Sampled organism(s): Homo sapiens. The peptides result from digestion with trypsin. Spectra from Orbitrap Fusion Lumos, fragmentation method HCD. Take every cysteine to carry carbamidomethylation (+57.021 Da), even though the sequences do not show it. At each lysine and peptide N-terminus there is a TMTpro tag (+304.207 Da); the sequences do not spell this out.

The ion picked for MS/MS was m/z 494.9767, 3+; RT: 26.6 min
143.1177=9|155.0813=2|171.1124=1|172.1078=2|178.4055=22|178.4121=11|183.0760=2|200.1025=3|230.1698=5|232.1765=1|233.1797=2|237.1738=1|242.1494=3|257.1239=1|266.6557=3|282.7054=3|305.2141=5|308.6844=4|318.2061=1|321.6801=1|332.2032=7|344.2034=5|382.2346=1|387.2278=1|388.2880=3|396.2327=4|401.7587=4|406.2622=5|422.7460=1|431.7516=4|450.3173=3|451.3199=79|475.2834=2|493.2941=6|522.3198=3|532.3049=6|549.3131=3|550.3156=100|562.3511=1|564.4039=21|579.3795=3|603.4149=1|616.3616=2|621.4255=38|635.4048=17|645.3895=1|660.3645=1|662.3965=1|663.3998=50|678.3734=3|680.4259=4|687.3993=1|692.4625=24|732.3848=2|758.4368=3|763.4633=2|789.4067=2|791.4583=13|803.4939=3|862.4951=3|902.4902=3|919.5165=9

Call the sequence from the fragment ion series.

Given a precursor m/z of 494.9767 and a charge of 3+, the neutral mass equals 1481.908 Da.

y ions in order from the C-terminus, measured from water plus a proton (19.018):
y1 451.3199: +432.3021 = K(+304.21)
y2 564.4039: +113.0840 = L/I
y3 621.4255: +57.0216 = G
y4 692.4625: +71.0370 = A
Taking the last y ion from MH+ leaves 790.45 = a stretch of undetermined residues

The b series goes from the N-terminus, and its starting value is a proton (1.007):
b1 406.2622: +405.2549 = T with the terminal +304.21
b2 493.2941: +87.0319 = S
b3 550.3156: +57.0215 = G
b4 663.3998: +113.0842 = L/I
b5 791.4583: +128.0585 = Q
b6 862.4951: +71.0368 = A
b7 919.5165: +57.0214 = G
Difference between MH+ less water and the last b ion: 545.39 = a gap, perhaps K(+304.21) + L/I

For the matched peptide, TSGLQAGLK, the calculated mass is 1481.906 Da. Note that the steps do not separate L from I.

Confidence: confident, 99%
Peak assignments: 143.1177: internal GL-CO, 171.1124: internal GL, 172.1078: internal QA-CO, 200.1025: internal QA, 242.1494: internal LQ, 257.1239: internal QAG, 282.7054: y2²⁺, 305.2141: tag ion, 406.2622: b1, 451.3199: y1, 475.2834: b2-H2O, 493.2941: b2, 522.3198: a3, 532.3049: b3-H2O, 550.3156: b3, 564.4039: y2, 603.4149: y3-H2O, 621.4255: y3, 635.4048: a4, 645.3895: b4-H2O, 663.3998: b4, 692.4625: y4, 763.4633: a5, 791.4583: b5, 803.4939: y5-NH3, 862.4951: b6, 902.4902: b7-NH3, 919.5165: b7